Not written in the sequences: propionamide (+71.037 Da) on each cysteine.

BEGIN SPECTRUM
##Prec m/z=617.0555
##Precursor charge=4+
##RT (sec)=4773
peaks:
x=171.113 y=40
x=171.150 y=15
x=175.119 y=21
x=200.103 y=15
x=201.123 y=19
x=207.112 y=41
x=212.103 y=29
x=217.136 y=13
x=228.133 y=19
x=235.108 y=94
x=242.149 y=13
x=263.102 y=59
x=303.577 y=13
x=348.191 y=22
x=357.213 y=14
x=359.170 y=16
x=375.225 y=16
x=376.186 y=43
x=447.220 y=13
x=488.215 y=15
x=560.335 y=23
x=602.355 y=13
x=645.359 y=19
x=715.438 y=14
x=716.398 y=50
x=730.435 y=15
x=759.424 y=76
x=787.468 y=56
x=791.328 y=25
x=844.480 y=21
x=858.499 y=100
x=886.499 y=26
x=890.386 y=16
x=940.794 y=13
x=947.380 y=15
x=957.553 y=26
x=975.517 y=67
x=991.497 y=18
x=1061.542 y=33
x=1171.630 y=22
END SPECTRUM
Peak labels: 207.112: a2+; 235.108: b2+; 348.191: b3+; 357.213: y3-H2O+; 359.170: PNF internal; 375.225: y3+; 488.215: PNFE internal; 602.355: y5+; 715.438: y6+; 844.480: y7+; 975.517: y8+; 1171.630: y10+
Peptide call: AYIPNFESGSNNPVMEINLDLK (0.90)
Modified residues: none
Molecular formula: C109H169N27O36S
Calculated mass: 2464.1944 Da
Error: -0.6 ppm
Share of listed intensity explained: 30%
Bond coverage: 8 of 21
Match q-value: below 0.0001
Organism: Bos taurus
Order not fixed by the main ion series: A1-Y2, P4-N12, P13-V14, N18-L19, D20-K22

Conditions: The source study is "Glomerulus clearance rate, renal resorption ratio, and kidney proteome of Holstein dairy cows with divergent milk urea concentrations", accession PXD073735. The material is from Bos taurus. Conditions of this sample: strain: German Holstein; material: kidney cortex and medulla; medium: total mixed ration, 15% crude protein. Digestion was done with trypsin. Analysis was carried out on Q Exactive HF.